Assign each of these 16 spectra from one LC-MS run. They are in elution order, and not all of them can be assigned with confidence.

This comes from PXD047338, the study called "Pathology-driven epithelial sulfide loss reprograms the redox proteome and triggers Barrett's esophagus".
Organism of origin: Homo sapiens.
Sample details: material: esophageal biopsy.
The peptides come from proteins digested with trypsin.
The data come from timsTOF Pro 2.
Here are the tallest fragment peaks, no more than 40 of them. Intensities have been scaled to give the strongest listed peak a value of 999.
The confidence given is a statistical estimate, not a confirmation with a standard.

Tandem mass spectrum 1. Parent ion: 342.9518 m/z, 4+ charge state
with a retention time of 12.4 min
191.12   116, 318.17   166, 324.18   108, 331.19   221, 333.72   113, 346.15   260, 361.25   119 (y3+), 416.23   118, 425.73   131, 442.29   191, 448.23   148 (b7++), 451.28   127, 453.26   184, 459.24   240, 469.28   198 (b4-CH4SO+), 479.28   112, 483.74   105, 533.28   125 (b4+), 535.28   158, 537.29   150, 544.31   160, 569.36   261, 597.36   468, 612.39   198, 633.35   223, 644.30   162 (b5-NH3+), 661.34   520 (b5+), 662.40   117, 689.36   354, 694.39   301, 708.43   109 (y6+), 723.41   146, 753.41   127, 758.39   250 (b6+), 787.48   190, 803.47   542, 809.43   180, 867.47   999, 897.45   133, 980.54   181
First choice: RKTM(+15.99)QPHLLTK, probability 90%
PTMs: oxidation on M4 | Taxon: Homo sapiens | Neutral mass: 1367.778 Da | Order not fixed by the main ion series: R1-M4, L9-K11

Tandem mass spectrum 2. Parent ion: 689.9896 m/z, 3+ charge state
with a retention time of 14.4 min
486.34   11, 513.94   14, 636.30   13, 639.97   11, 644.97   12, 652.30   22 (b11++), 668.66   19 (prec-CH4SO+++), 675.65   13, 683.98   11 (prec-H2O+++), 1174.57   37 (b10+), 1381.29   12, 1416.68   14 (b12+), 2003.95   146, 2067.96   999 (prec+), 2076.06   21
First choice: HGDDLRNTKHEISEM(+15.99)NR, probability 60%; another sequence or form, probability 40%
Neutral mass: 2066.947 Da

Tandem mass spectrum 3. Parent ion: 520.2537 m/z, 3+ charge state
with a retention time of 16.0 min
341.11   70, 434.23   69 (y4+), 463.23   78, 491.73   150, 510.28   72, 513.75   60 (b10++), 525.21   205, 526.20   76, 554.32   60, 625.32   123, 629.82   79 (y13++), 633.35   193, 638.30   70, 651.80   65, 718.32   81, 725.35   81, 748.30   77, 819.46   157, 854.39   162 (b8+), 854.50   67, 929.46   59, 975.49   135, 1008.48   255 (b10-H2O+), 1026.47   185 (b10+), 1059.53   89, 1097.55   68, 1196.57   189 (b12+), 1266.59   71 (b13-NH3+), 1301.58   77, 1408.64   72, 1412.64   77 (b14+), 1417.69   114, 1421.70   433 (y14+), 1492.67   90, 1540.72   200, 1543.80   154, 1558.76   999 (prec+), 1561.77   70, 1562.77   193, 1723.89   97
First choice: HYRGPAGDATVASEK, probability 99%
PTMs: none | Taxon: Homo sapiens | Neutral mass: 1557.739 Da | Order not fixed by the main ion series: R3-D8, A9-T10, S13-E14

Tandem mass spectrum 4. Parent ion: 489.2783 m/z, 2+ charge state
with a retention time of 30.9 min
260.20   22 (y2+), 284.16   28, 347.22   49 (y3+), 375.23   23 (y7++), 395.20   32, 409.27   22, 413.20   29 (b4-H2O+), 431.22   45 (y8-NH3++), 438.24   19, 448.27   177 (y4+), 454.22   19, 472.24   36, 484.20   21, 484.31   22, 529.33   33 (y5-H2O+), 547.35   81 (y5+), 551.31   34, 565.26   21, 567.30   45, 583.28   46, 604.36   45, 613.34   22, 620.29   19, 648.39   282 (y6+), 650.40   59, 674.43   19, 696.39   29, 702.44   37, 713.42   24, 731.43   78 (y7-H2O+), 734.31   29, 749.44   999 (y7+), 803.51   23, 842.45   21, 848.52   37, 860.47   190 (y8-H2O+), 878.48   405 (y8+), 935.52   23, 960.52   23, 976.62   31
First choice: VETTVTSLK, probability 99%
PTMs: none | Taxon: Homo sapiens | Neutral mass: 976.542 Da | Order not fixed by the main ion series: L8-K9

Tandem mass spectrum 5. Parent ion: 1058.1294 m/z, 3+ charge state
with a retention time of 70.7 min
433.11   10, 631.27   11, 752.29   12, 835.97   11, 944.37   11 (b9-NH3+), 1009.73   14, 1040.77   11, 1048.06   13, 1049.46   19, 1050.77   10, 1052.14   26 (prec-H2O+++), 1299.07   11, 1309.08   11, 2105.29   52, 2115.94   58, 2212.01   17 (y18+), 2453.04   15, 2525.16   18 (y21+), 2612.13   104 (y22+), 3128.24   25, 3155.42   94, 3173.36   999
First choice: QGM(+15.99)DLSANQDEETDQETFQLEIDRDTK, probability 60%; another sequence or form, probability 40%
Neutral mass: 3171.366 Da

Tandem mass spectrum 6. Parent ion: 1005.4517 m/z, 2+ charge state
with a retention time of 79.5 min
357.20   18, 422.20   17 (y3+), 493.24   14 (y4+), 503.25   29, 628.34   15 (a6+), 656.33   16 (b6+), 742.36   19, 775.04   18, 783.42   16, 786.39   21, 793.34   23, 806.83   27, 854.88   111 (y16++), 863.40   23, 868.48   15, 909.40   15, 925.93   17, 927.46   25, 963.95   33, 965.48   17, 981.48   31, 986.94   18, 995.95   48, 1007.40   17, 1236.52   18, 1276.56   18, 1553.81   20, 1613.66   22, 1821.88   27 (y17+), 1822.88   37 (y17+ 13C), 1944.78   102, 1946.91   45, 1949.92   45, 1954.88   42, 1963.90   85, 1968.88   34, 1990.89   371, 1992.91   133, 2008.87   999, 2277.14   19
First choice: TSLPAWSAAM(+15.99)DAGLEAM(+15.99)QK, probability 90%
PTMs: oxidation on M10 and oxidation on M17 | Taxon: Homo sapiens | Neutral mass: 2008.889 Da | Order not fixed by the main ion series: T1-S2, P4-W6, S7-E15, M17-K19

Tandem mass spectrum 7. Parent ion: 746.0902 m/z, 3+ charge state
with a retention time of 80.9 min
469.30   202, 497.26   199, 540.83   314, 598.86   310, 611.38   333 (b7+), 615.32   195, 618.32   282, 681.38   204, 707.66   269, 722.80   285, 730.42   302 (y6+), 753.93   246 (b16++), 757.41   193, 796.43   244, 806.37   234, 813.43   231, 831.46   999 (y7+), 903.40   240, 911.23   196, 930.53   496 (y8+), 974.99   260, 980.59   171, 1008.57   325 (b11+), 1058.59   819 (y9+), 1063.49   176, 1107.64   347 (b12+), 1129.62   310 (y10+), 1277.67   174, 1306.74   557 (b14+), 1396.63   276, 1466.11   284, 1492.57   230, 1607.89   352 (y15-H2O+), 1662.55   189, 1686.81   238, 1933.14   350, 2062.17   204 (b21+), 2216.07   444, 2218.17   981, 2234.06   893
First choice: LKAGVAAPATQVAQVTLQSVQR, probability 90%
PTMs: none | Taxon: Homo sapiens | Neutral mass: 2235.249 Da | Order not fixed by the main ion series: L1-A7, P8-Q11, L17-Q21

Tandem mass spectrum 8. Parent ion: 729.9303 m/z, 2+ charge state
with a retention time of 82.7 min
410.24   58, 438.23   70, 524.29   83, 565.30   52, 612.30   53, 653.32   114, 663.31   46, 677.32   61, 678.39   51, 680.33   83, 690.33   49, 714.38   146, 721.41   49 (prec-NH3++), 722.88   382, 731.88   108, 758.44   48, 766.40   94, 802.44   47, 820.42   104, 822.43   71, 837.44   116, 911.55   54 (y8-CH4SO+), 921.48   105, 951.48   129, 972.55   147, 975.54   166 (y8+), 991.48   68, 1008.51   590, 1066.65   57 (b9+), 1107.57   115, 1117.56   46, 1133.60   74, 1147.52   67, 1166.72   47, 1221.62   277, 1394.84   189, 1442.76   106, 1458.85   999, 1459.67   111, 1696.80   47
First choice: KELIINEILVM(+15.99)K, probability 60%; another sequence or form, probability 40%
Neutral mass: 1457.846 Da

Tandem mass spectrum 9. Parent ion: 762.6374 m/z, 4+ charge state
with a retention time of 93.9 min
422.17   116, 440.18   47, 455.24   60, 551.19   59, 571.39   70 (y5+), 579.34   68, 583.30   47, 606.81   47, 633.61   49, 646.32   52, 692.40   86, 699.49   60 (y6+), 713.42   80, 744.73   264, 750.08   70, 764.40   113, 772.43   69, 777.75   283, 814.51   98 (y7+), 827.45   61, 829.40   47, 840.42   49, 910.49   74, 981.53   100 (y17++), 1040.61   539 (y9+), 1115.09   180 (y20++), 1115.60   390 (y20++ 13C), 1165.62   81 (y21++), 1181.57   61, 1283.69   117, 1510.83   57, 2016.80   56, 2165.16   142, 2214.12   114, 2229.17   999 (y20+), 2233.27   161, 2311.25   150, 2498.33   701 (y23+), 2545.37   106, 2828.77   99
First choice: EEYQPATPGLGM(+15.99)FVEVKDPEDKVILAR, probability 90%
PTMs: oxidation on M12 | Taxon: Homo sapiens | Neutral mass: 3046.520 Da | Order not fixed by the main ion series: E1-Q4, P5-A6, P8-L10, G11-D18, P19-E20, V23-R27

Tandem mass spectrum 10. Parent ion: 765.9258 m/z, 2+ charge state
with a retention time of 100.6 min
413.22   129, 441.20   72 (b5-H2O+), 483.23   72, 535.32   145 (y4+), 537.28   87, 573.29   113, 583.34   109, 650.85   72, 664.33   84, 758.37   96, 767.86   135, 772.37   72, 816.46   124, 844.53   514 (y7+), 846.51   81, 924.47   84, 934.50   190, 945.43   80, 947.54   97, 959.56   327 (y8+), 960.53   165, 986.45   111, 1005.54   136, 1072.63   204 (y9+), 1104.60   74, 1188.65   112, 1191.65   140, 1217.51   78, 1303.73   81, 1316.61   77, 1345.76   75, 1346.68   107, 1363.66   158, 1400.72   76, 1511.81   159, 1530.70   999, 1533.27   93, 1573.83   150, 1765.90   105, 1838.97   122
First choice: SVGNTIDPVILFQK, probability 90%
PTMs: none | Taxon: Homo sapiens | Neutral mass: 1529.837 Da | Order not fixed by the main ion series: S1-T5, P8-I10, L11-K14

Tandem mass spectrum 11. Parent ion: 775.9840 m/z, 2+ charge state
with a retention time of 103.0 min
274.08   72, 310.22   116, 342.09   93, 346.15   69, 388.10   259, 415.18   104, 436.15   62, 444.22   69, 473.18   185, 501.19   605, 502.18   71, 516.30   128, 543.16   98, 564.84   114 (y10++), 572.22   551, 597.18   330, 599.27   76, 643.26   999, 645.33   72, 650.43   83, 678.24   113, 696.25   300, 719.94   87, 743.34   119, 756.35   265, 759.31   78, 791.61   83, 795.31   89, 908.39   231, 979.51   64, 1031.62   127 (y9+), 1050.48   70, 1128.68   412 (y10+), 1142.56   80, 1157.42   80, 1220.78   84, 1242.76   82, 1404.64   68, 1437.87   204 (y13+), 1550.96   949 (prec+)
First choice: LPVLPPKLTLFNAK, probability 60%; another sequence or form, probability 40%
Neutral mass: 1549.953 Da

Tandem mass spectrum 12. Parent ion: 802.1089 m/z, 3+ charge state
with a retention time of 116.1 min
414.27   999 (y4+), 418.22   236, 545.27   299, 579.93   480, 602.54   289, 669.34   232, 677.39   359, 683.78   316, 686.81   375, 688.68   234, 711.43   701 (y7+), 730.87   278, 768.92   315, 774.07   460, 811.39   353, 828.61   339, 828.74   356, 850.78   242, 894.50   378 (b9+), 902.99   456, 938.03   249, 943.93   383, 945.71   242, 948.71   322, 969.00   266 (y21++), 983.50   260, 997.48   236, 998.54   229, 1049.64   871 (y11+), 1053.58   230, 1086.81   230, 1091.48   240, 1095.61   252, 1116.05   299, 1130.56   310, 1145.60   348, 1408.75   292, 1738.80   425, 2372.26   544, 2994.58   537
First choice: QILLGPNTGLSGGM(+15.99)PGALPSLPGKI, probability 60%; another sequence or form, probability 40%
Neutral mass: 2403.305 Da

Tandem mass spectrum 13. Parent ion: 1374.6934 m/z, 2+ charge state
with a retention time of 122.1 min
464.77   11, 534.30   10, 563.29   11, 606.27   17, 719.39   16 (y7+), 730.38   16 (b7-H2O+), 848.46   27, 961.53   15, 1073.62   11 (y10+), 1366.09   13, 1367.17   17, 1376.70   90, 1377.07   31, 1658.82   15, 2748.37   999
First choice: GIDIYSVGIGDVDDQQLIQITGTAEK, probability 60%; another sequence or form, probability 40%
Neutral mass: 2747.372 Da

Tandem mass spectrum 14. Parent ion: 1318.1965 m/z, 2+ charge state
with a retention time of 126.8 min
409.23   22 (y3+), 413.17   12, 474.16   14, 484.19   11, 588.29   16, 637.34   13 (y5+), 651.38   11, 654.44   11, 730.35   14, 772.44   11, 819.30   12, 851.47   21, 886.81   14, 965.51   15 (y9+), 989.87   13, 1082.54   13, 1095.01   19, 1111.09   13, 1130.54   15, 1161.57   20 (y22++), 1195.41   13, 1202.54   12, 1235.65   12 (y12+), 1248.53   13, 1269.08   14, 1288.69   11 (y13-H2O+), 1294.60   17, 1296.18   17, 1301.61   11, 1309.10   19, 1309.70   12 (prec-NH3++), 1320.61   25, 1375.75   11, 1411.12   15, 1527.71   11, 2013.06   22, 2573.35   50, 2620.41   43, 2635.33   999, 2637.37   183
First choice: LISPESTVM(+15.99)LLEAQAATGGIIDPHR, probability 60%; another sequence or form, probability 40%
Neutral mass: 2634.378 Da

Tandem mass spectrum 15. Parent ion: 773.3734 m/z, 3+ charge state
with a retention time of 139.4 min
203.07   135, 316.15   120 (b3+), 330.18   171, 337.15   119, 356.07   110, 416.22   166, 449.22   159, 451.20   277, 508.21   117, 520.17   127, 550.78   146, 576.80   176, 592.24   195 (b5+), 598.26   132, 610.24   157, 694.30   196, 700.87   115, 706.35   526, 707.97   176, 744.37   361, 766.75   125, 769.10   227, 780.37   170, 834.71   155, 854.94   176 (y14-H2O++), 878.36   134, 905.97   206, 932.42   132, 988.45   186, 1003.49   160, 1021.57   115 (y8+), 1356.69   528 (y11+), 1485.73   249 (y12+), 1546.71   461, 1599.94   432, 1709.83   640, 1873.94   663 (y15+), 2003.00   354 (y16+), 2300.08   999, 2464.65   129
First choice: SDLEM(+15.99)QIESFTEELAYLRK, probability 90%
PTMs: oxidation on M5 | Taxon: Homo sapiens | Neutral mass: 2317.098 Da | Order not fixed by the main ion series: S1-L3, Q6-I7, S9-T11, E12-K19

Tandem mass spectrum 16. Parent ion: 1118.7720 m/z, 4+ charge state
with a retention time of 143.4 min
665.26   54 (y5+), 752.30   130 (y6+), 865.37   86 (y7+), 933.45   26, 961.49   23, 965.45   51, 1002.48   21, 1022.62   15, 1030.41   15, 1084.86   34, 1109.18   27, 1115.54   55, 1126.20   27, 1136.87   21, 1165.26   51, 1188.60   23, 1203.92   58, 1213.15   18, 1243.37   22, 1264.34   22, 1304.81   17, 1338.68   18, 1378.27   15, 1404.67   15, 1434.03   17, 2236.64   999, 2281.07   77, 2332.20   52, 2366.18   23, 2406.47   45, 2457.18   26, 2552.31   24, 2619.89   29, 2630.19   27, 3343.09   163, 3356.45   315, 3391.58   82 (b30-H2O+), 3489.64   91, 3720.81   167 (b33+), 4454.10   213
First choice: VDSLNDEINFLKVLYDAELSQM(+15.99)QTHVSDTSVVLSM(+15.99)DNNR, probability 60%; another sequence or form, probability 40%
Neutral mass: 4471.059 Da